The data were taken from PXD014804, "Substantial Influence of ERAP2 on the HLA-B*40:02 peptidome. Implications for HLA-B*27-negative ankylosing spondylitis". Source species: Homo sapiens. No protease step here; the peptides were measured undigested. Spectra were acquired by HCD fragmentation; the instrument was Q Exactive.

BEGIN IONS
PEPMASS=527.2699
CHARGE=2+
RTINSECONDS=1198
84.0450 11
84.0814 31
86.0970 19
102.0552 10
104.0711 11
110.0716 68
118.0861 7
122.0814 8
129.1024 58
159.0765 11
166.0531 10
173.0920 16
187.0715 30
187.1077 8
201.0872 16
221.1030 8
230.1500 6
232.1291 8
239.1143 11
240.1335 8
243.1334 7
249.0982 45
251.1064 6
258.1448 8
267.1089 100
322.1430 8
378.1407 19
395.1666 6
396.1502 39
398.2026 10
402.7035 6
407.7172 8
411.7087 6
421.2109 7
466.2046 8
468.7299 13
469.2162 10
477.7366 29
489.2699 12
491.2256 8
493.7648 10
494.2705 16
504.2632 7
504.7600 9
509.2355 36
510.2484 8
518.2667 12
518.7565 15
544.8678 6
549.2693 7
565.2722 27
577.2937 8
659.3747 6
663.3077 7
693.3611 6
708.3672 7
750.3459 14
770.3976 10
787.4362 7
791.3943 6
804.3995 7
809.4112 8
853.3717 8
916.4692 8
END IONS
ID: HEQAVKENV
Match probability: 0.99
Molecular formula: C44H72N14O16
Precursor mass error: +0.2 ppm
Intensity explained: 50%
Bonds covered: 8 of 8
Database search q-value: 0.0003
Precursor neutral mass: 1052.525 Da
Residues the ladder does not order: none
Ions assigned:
84.0450  Imm-E-H2O
84.0814  Imm-K-NH3
102.0552  Imm-E
110.0716  Imm-H
118.0861  y1
230.1500  internal KE-CO
232.1291  y2
239.1143  a2
240.1335  internal KE-H2O
249.0982  b2-H2O
258.1448  internal KE
267.1089  b2
378.1407  b3-NH3
395.1666  b3
402.7035  b7-H2O++
411.7087  b7++
466.2046  b4
468.7299  b8++
489.2699  y4
518.2667  precursor-H2O++
518.7565  precursor-NH3++
565.2722  b5
659.3747  y6
693.3611  b6
770.3976  y7-NH3
787.4362  y7
804.3995  b7-H2O
916.4692  y8